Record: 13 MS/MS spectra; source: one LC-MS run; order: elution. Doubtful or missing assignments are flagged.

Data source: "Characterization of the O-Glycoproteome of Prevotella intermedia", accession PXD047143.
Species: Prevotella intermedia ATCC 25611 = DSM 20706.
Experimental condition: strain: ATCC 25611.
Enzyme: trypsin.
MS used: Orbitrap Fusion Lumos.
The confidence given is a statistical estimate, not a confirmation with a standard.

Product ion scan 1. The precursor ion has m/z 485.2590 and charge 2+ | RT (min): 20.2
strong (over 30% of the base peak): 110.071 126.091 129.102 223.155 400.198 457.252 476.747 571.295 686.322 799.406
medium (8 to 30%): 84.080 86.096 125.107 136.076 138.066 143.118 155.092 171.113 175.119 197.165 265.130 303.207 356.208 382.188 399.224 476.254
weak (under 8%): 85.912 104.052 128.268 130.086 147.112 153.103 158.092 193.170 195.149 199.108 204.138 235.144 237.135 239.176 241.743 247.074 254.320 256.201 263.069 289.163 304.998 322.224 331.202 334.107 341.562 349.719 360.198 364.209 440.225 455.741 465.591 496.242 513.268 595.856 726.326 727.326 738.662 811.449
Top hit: (+42.01)-KLDNPANR
Est. probability: 90%
Molecular formula: C40H68N14O14 | Mass error: -0.5 ppm | Measured neutral mass: 968.503 Da | Order not shown by the fragments: none
Identified fragments:
  175.119 y1
  289.163 y2
  360.198 y3
  457.252 y4
  571.295 y5
  686.322 y6
  799.406 y7
  171.113 b1
  399.224 b3
  513.268 b4
  158.092 y1-17
  440.225 y4-17
  496.242 b4-17
  143.118 a1
  256.201 a2
  476.254 precursor-18^2
  476.747 precursor-17^2
  84.080 imm. K-17
  86.096 imm. L/I

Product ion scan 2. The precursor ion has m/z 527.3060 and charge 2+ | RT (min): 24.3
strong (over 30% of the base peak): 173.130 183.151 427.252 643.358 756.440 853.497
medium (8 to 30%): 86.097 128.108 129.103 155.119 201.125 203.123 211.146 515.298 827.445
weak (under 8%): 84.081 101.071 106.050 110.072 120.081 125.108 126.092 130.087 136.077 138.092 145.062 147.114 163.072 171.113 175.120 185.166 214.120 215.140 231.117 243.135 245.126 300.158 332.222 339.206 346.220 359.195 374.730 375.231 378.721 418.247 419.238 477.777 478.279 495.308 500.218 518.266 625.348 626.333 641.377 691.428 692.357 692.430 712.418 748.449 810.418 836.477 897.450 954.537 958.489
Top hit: VTPIQRPVGS
Est. probability: 99%
Molecular formula: C46H80N14O14 | Mass error: -0.4 ppm | Measured neutral mass: 1052.597 Da | Order not shown by the fragments: P7-V8
Identified fragments:
  106.050 y1
  163.072 y2
  359.195 y4
  515.298 y5
  643.358 y6
  756.440 y7
  378.721 y7^2
  853.497 y8
  427.252 y8^2
  954.537 y9
  477.777 y9^2
  201.125 b2
  145.062 y2-18
  625.348 y6-18
  626.333 y6-17
  836.477 y8-17
  418.247 y8-18^2
  173.130 a2
  183.151 int(PI-28)
  211.146 int(PI)
  339.206 int(PIQ)
  495.308 int(PIQR)
  691.428 int(PIQRPV)
  86.097 imm. L/I
  101.071 imm. Q

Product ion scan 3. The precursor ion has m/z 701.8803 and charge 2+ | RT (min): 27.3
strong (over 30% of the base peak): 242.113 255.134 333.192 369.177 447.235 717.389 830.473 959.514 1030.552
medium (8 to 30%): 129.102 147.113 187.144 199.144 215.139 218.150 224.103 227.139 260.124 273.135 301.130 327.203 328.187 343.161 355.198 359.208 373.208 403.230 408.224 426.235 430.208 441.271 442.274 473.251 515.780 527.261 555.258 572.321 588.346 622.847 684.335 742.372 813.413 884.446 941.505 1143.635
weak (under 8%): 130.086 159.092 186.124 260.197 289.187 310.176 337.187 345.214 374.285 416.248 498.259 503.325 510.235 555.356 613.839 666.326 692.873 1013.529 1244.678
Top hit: GTTLAELEK(+57.02)NAAK
Est. probability: 75%
Measured neutral mass: 1401.746 Da
Identified fragments:
  147.113 y1
  218.150 y2
  289.187 y3
  403.230 y4
  588.346 y5
  717.389 y6
  830.473 y7
  959.514 y8
  1030.552 y9
  515.780 y9^2
  1143.635 y10
  572.321 y10^2
  1244.678 y11
  622.847 y11^2
  260.124 b3
  373.208 b4
  129.102 y1-18
  130.086 y1-17
  941.505 y8-18
  1013.529 y9-17
  613.839 y11-18^2
  242.113 b3-18
  355.198 b4-18
  426.235 b5-18
  345.214 a4
  692.873 precursor-18^2
  187.144 int(TL-28)
  215.139 int(TL)

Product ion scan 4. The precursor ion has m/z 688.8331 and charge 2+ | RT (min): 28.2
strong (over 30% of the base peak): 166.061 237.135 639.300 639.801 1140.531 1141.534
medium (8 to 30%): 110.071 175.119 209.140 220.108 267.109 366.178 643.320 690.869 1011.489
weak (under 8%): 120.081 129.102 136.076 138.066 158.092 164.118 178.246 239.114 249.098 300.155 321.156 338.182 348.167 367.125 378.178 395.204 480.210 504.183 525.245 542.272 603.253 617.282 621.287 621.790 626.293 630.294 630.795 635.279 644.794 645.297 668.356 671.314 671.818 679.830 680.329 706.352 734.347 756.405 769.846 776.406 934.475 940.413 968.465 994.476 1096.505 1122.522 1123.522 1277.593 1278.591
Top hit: VHED(-18.01)GTITFGYR
Est. probability: 65%
Competing matches: VHEDGT(-18.01)ITFGYR (20%)
The fragments leave the site open.
Measured neutral mass: 1375.652 Da
Identified fragments, taking the likeliest candidate:
  175.119 y1
  338.182 y2
  395.204 y3
  542.272 y4
  643.320 y5
  756.405 y6
  1011.489 y9
  1140.531 y10
  1277.593 y11
  639.300 y11^2
  237.135 b2
  366.178 b3
  734.347 b7
  158.092 y1-17
  321.156 y2-17
  378.178 y3-17
  525.245 y4-17
  626.293 y5-17
  1122.522 y10-18
  630.294 y11-18^2
  348.167 b3-18
  603.253 b6-18
  209.140 a2
  706.352 a7
  679.830 precursor-18^2
  239.114 int(HE-28)
  249.098 int(HE-18)
  267.109 int(HE)
  110.071 imm. H
  120.081 imm. F
  136.076 imm. Y
  630.795 y11-18^2+i
  639.801 y11^2+i
  680.329 precursor-18^2+i
  1123.522 y10-18+i
  1141.534 y10+i
  1278.591 y11+i

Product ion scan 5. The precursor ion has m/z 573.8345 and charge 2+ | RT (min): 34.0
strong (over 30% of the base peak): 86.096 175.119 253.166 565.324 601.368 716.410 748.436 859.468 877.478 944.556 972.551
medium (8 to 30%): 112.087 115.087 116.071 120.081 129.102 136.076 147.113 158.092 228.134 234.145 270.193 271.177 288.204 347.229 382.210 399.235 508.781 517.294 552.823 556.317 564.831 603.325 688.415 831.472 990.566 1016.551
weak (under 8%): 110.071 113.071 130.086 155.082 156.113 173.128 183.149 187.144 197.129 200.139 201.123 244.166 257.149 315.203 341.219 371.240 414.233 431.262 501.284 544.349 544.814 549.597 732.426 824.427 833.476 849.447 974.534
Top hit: LREFGLE(+14.02)LR
Est. probability: 90%
Molecular formula: C52H87N15O14 | Mass error: -1.1 ppm | Measured neutral mass: 1145.654 Da | Order not shown by the fragments: none
Identified fragments:
  175.119 y1
  288.204 y2
  431.262 y3
  544.349 y4
  601.368 y5
  748.436 y6
  877.478 y7
  517.294 y8^2
  270.193 b2
  399.235 b3
  603.325 b5
  716.410 b6
  859.468 b7
  972.551 b8
  158.092 y1-17
  271.177 y2-17
  414.233 y3-17
  1016.551 y8-17
  508.781 y8-17^2
  253.166 b2-17
  382.210 b3-17
  371.240 a3
  688.415 a6
  831.472 a7
  944.556 a8
  564.831 precursor-18^2
  565.324 precursor-17^2
  257.149 int(LE(+14.02))
  86.096 imm. L/I
  112.087 imm. R-17
  120.081 imm. F

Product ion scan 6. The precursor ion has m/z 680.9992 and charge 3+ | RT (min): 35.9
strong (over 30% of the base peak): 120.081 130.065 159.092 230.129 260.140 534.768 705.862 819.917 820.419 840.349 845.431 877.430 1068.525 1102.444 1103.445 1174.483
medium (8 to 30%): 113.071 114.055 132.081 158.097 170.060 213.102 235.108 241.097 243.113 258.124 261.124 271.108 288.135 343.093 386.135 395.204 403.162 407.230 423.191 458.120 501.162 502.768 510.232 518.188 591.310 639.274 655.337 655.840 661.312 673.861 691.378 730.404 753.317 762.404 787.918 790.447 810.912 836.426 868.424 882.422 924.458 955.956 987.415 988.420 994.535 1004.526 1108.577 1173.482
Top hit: (+26.02)-NFDDLTQIPRPTGHM(+15.99)EK
Est. probability: 30%
Measured neutral mass: 2039.976 Da
Identified fragments:
  423.191 y3
  1068.525 y9
  534.768 y9^2
  591.310 y10^2
  655.337 y11^2
  705.862 y12^2
  762.404 y13^2
  819.917 y14^2
  877.430 y15^2
  288.135 b2
  403.162 b3
  518.188 b4
  1004.526 y9-64
  502.768 y9-64^2
  673.861 y12-64^2
  730.404 y13-64^2
  787.918 y14-64^2
  810.912 y14-18^2
  845.431 y15-64^2
  868.424 y15-18^2
  271.108 b2-17
  386.135 b3-17
  501.162 b4-17
  113.071 a1
  260.140 a2
  120.081 imm. F
  655.840 y11^2+i
  820.419 y14^2+i

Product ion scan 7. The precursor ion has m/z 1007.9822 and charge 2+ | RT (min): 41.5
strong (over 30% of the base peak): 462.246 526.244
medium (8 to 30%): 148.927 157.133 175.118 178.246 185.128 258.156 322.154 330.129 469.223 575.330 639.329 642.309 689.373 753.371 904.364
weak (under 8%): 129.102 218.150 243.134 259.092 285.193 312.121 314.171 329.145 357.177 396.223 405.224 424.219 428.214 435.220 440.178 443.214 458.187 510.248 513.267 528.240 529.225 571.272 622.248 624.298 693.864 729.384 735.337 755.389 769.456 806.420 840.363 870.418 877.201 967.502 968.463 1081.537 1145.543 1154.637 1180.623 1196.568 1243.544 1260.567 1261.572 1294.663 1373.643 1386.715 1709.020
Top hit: AIEEAGAIDLKC(+47.98)NIGFM(+15.99)R
Est. probability: 90%
Molecular formula: C84H139N23O30S2 | Mass error: -0.1 ppm | Measured neutral mass: 2013.950 Da | Order not shown by the fragments: A1-I2, A5-G6, L10-K11
Identified fragments:
  175.118 y1
  322.154 y2
  469.223 y3
  526.244 y4
  639.329 y5
  753.371 y6
  904.364 y7
  1145.543 y9
  1260.567 y10
  1373.643 y11
  185.128 b2
  314.171 b3
  443.214 b4
  571.272 b6
  642.309 b7
  755.389 b8
  870.418 b9
  258.156 y2-64
  405.224 y3-64
  462.246 y4-64
  575.330 y5-64
  689.373 y6-64
  840.363 y7-64
  968.463 y8-64
  1196.568 y10-64
  1243.544 y10-17
  624.298 b7-18
  157.133 a2
  243.134 int(IE)
  259.092 int(EE)
  312.121 int(EEA-18)
  329.145 int(EAGA)
  330.129 int(EEA)
  357.177 int(GAID)
  1261.572 y10+i

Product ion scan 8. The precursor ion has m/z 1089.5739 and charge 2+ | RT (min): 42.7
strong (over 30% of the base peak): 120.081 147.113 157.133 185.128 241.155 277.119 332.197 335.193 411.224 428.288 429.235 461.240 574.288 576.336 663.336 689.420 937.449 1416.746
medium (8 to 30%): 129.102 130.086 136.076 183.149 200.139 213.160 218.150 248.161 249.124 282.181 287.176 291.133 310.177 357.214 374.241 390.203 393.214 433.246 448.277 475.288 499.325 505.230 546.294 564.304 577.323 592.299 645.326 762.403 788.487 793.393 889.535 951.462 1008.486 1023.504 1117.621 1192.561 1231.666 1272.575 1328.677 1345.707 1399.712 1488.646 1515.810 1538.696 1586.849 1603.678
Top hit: (+26.02)-LTSTYAVANNGGNTVITTNLK
Est. probability: 85%
Mass error: +0.2 ppm | Measured neutral mass: 2177.133 Da | Order not shown by the fragments: L1-T2, S3-T4, G11-N13, N19-L20
Identified fragments:
  147.113 y1
  374.241 y3
  475.288 y4
  576.336 y5
  689.420 y6
  788.487 y7
  889.535 y8
  1117.621 y11
  1231.666 y12
  1345.707 y13
  1416.746 y14
  1515.810 y15
  1586.849 y16
  241.155 b2
  429.235 b4
  592.299 b5
  663.336 b6
  762.403 b7
  129.102 y1-18
  130.086 y1-17
  357.214 y3-17
  1328.677 y13-17
  1399.712 y14-17
  310.177 b3-18
  411.224 b4-18
  574.288 b5-18
  645.326 b6-18
  213.160 a2
  564.304 a5
  136.076 imm. Y

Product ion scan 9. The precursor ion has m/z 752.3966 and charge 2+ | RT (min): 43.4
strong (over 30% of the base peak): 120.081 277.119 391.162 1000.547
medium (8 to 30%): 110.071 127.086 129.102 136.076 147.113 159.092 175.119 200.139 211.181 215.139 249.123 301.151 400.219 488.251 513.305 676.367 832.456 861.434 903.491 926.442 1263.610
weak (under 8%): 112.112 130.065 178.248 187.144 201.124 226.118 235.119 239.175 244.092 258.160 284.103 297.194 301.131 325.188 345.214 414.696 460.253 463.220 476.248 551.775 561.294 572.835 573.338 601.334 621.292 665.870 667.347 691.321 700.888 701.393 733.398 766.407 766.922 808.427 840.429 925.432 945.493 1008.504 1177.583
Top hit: FENLPAGVYIVN(-17.03)GK
Est. probability: 75%
Measured neutral mass: 1502.779 Da
Identified fragments:
  147.113 y1
  301.151 y3
  400.219 y4
  513.305 y5
  676.367 y6
  832.456 y8
  903.491 y9
  1000.547 y10
  277.119 b2
  391.162 b3
  129.102 y1-18
  249.123 a2
  226.118 int(PAG)
  244.092 int(EN)
  325.188 int(NLP)
  488.251 int(PAGVY)
  601.334 int(PAGVYI)
  120.081 imm. F
  136.076 imm. Y

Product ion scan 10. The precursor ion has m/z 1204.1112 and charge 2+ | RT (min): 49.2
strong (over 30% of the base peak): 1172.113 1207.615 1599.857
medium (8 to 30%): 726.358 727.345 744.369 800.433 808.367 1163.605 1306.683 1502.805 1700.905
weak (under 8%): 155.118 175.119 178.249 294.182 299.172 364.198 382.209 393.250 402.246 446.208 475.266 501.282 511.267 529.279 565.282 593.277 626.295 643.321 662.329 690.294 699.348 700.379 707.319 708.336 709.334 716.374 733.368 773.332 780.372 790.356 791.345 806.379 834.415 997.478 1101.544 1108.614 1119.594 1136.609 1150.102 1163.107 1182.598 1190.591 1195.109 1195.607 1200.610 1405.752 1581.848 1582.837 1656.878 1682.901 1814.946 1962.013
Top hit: (+26.02)-KGSM(+15.99)FNTPPVVPIYTAMENLR
Est. probability: 80%
Measured neutral mass: 2406.208 Da
Identified fragments:
  175.119 y1
  402.246 y3
  662.329 y5
  733.368 y6
  834.415 y7
  997.478 y8
  1207.615 y10
  1306.683 y11
  1405.752 y12
  1502.805 y13
  1599.857 y14
  800.433 y14^2
  1700.905 y15
  1814.946 y16
  1962.013 y17
  155.118 b1
  299.172 b3
  446.208 b4
  593.277 b5
  707.319 b6
  808.367 b7
  1101.544 b10
  1200.610 b11
  1190.591 y10-17
  1581.848 y14-18
  1582.837 y14-17
  1682.901 y15-18
  382.209 b4-64
  529.279 b5-64
  643.321 b6-64
  690.294 b6-17
  744.369 b7-64
  790.356 b7-18
  791.345 b7-17
  1136.609 b11-64
  1182.598 b11-18
  565.282 a5
  780.372 a7
  1172.113 precursor-64^2
  1195.109 precursor-18^2
  1195.607 precursor-17^2
  294.182 int(PPV)
  393.250 int(PPVV)

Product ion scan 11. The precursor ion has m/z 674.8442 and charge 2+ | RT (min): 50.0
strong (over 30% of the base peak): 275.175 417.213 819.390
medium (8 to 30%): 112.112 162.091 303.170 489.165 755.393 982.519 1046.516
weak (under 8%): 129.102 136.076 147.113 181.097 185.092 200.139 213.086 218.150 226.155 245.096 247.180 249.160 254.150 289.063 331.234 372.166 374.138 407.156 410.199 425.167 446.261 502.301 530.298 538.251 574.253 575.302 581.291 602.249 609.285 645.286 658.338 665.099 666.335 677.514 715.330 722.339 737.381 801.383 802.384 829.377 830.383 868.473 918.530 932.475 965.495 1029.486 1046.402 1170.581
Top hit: (+26.02)-YINLPM(+15.99)EDIAK
Est. probability: 85%
Mass error: -0.4 ppm | Measured neutral mass: 1347.674 Da | Order not shown by the fragments: Y1-I2
Identified fragments:
  147.113 y1
  218.150 y2
  331.234 y3
  446.261 y4
  575.302 y5
  722.339 y6
  819.390 y7
  410.199 y7^2
  932.475 y8
  1046.516 y9
  303.170 b2
  417.213 b3
  530.298 b4
  129.102 y1-18
  200.139 y2-18
  658.338 y6-64
  755.393 y7-64
  801.383 y7-18
  868.473 y8-64
  982.519 y9-64
  1029.486 y9-17
  162.091 a1
  275.175 a2
  502.301 a4
  666.335 precursor-17^2
  245.096 int(PM(+15.99))
  374.138 int(PM(+15.99)E)
  489.165 int(PM(+15.99)ED)
  602.249 int(PM(+15.99)EDI)
  136.076 imm. Y

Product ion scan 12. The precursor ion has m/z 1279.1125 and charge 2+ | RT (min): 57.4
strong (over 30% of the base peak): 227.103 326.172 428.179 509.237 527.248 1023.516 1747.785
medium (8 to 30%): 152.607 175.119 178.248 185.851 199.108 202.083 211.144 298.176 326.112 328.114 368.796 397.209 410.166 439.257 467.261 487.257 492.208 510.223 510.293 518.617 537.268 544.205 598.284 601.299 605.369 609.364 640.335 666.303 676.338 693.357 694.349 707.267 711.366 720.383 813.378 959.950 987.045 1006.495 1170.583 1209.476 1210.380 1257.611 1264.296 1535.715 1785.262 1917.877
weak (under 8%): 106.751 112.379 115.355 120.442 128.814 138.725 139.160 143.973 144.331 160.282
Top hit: SNPEVIAVPDDYSFPLFENFEK
Est. probability: 75%
Measured neutral mass: 2556.210 Da
Identified fragments:
  537.268 y4
  666.303 y5
  813.378 y6
  1023.516 y8
  1170.583 y9
  1257.611 y10
  1535.715 y12
  1747.785 y14
  1917.877 y16
  202.083 b2
  428.179 b4
  527.248 b5
  640.335 b6
  711.366 b7
  1006.495 y8-17
  410.166 b4-18
  509.237 b5-18
  510.223 b5-17
  693.357 b7-18
  694.349 b7-17
  199.108 int(PE-28)
  211.144 int(PL)
  227.103 int(PE)
  326.172 int(PEV)
  328.114 int(PDD)
  439.257 int(PEVI)
  487.257 int(PLFE)
  510.293 int(PEVIA)
  601.299 int(PLFEN)
  609.364 int(PEVIAV)

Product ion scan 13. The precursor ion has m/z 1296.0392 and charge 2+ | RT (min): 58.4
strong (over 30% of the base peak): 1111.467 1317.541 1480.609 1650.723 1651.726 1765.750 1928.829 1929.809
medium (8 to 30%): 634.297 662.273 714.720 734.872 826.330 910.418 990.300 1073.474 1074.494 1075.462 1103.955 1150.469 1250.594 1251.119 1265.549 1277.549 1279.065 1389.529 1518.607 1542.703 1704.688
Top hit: unidentified
Measured neutral mass: 2590.064 Da